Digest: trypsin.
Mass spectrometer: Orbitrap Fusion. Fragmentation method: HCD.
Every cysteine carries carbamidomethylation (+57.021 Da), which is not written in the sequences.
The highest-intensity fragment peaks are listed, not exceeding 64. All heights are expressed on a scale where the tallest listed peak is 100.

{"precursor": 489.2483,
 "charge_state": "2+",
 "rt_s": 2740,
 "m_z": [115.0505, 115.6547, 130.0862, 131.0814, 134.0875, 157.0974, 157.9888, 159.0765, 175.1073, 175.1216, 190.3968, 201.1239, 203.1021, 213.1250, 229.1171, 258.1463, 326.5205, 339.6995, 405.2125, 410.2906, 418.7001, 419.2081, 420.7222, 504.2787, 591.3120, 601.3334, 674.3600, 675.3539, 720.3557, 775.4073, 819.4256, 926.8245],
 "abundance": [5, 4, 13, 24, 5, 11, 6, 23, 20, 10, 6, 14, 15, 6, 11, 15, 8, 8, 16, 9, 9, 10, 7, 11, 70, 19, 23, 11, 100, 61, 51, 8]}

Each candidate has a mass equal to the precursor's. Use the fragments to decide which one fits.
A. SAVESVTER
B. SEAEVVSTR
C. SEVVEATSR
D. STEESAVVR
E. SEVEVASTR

It is A, SAVESVTER. b and y ions with a match: 8 for A, 1 for B, 1 for C, 1 for D and 1 for E.

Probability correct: 0.99
Identified fragments: 175.1216 (y1), 405.2125 (y3), 504.2787 (y4), 591.3120 (y5), 720.3557 (y6), 819.4256 (y7), 159.0765 (b2), 258.1463 (b3), 131.0814 (a2), 201.1239 (int VT), 229.1171 (int VE)